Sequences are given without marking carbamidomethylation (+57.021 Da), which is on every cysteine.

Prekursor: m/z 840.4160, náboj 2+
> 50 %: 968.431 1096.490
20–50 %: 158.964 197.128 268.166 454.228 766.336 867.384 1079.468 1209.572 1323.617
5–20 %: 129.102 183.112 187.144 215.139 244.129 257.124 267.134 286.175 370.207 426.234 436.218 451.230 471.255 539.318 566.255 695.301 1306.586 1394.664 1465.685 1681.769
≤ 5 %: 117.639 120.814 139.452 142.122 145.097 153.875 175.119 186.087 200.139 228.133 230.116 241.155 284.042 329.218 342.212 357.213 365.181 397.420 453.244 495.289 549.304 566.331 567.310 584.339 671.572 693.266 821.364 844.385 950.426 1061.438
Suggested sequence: LTAANLQTTAEDREF
Assignment confidence: near certain, 99%
PTMs: none
Formula: C71H114N20O27
Mass error: +0.7 ppm
Backbone bonds with an ion: 11 of 14
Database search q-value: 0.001
Precursor neutral mass: 1678.817 Da
Peptide ends: one end was not made by the enzyme
Interpreted peaks: AN internal = 186.087 | a2 = 187.144 | b2-H2O = 197.128 | NL-CO internal = 200.139 | b2 = 215.139 | NL internal = 228.133 | TAA internal = 244.129 | AAN internal = 257.124 | b3-H2O = 268.166 | b3 = 286.175 | a4 = 329.218 | b4 = 357.213 | AANL internal = 370.207 | y3 = 451.230 | b5-H2O = 453.244 | b5-NH3 = 454.228 | b5 = 471.255 | y4 = 566.255 | b6-H2O = 566.331 | b6-NH3 = 567.310 | b6 = 584.339 | y5 = 695.301 | y6 = 766.336 | y7 = 867.384 | y8-H2O = 950.426 | y8 = 968.431 | y9-NH3 = 1079.468 | y9 = 1096.490 | y10 = 1209.572 | y11-NH3 = 1306.586 | y11 = 1323.617 | y12 = 1394.664 | y13 = 1465.685

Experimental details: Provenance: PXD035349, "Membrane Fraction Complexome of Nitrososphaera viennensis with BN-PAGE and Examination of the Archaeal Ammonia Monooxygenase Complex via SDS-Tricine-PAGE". Sample origin: Nitrososphaera viennensis EN76. The sample was digested using trypsin. The instrument in this experiment was Q Exactive HF. Fragments with a clear isotope pattern were recalculated as singly charged ions.